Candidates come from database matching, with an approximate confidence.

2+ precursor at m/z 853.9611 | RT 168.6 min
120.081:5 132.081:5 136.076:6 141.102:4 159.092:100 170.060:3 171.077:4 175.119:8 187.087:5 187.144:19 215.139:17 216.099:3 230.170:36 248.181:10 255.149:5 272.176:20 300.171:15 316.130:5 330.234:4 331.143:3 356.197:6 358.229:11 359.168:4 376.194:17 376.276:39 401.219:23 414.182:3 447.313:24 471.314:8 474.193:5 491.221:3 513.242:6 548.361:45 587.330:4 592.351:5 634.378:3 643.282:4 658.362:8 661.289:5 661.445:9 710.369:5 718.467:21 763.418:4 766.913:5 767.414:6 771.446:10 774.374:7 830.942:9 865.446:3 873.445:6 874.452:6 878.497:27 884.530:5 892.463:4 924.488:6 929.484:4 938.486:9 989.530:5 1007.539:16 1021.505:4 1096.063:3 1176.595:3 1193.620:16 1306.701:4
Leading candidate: TLWIWEC(cam)GITAK(tmt) - 99%
Chemical formula: C77[13C]4H124N17[15N]O20S | Calculated monoisotopic mass: 1705.9065 Da | Precursor error: +0.7 ppm | Share of listed intensity explained: 64% | Cleavages seen: 10 of 11 | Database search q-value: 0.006 | Observed mass: 1705.908 Da | Residues whose order the peaks leave open: T1-L2
Interpreted peaks:
120.081 5 n/a
132.081 5 n/a
136.076 6 n/a
141.102 4 n/a
159.092 100 imm W
170.060 3 n/a
171.077 4 n/a
175.119 8 n/a
187.087 5 n/a
187.144 19 a2
215.139 17 b2
216.099 3 n/a
230.170 36 cleaved tag
248.181 10 n/a
255.149 5 n/a
272.176 20 int. LW-CO
300.171 15 int. LW
316.130 5 int. WE
330.234 4 n/a
331.143 3 int. C(cam)GI
356.197 6 n/a
358.229 11 n/a
359.168 4 n/a
376.194 17 n/a
376.276 39 y1
401.219 23 b3
414.182 3 n/a
447.313 24 y2
471.314 8 n/a
474.193 5 n/a
491.221 3 n/a
513.242 6 n/a
548.361 45 y3
587.330 4 n/a
592.351 5 n/a
634.378 3 n/a
643.282 4 n/a
658.362 8 n/a
661.289 5 n/a
661.445 9 y4
710.369 5 n/a
718.467 21 y5
763.418 4 n/a
766.913 5 n/a
767.414 6 n/a
771.446 10 n/a
774.374 7 n/a
830.942 9 n/a
865.446 3 n/a
873.445 6 n/a
874.452 6 n/a
878.497 27 y6
884.530 5 n/a
892.463 4 n/a
924.488 6 n/a
929.484 4 n/a
938.486 9 n/a
989.530 5 y7-H2O
1007.539 16 y7
1021.505 4 n/a
1096.063 3 n/a
1176.595 3 y8-NH3
1193.620 16 y8
1306.701 4 y9

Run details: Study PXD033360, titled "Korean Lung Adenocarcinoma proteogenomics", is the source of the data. Taxonomy: Homo sapiens. Enzymatic digestion was performed using trypsin. Fragmentation by HCD; spectra measured on Q Exactive.